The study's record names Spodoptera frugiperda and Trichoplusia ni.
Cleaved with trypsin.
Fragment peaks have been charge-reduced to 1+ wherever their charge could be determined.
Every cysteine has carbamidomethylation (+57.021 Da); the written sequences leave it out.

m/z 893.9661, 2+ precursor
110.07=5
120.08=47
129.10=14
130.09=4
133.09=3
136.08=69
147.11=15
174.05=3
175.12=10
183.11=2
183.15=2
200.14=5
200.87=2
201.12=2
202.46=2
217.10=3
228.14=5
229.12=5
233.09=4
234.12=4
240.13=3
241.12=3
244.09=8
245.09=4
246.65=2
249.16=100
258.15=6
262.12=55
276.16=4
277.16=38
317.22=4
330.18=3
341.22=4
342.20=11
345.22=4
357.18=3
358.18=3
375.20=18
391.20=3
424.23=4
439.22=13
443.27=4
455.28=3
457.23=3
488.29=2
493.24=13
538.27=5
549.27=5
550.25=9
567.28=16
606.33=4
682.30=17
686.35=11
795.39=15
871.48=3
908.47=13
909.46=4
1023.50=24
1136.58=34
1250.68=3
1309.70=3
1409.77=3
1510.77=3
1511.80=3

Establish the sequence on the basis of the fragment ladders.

The precursor ion at m/z 893.9661 carries charge 2+, so its neutral mass is 1785.918 Da.

y series, read from the C-terminus, starting from water plus a proton (19.018):
y1 147.11: +128.09 = K
y2 276.16: +129.05 = E
y3 439.22: +163.06 = Y
y4 567.28: +128.06 = Q
y5 682.30: +115.02 = D
y6 795.39: +113.09 = L/I
y7 908.47: +113.08 = L/I
y8 1023.50: +115.03 = D
y9 1136.58: +113.08 = L/I
y? 1510.77: +374.19 = unidentified residues
Interval from the last y ion to the full peptide (MH+): 276.15 = a gap that may be L/I + Y (this step gives no order)

b series | from N-terminus | start H+ (1.007):
b2 277.16: +276.15 = a gap that may be L/I + Y (this step gives no order)
b3 424.23: +147.07 = F
b4 538.27: +114.04 = N

From b 538.27, y 1136.58 and the neutral mass: 113.08 = L/I

Result: {276.15}FNLLDLLDQYEK, incomplete where a mass is shown. Mass does not tell L from I, so L stands for either.

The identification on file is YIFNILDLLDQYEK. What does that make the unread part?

276.15 Da is YI, whose residues add up to 276.147.
The whole peptide comes to 1785.919 Da, against 1785.918 measured.

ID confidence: 0.99
What each peak is: y1 +K (147.11); y2 +E (276.16); y3 +Y (439.22); y4 +Q (567.28); y5 +D (682.30); y6 +L (795.39); y7 +L (908.47); y8 +D (1023.50); y9 +L (1136.58); y12 +FNI (1510.77); b2 +YI (277.16); b3 +F (424.23); b4 +N (538.27); y1-H2O (129.10); y1-NH3 (130.09); y2-H2O (258.15); y4-H2O (549.27); y4-NH3 (550.25); a2 (249.16); internal NI-CO (200.14); internal LD-CO (201.12); internal NI (228.14); internal LD (229.12); internal FN-CO (234.12); internal DQ (244.09); internal FN (262.12); internal NIL (341.22); internal ILD (342.20); internal LDQ (357.18); internal IFN (375.20); internal DLLD (457.23); internal IFNI (488.29); F immonium (120.08); Y immonium (136.08)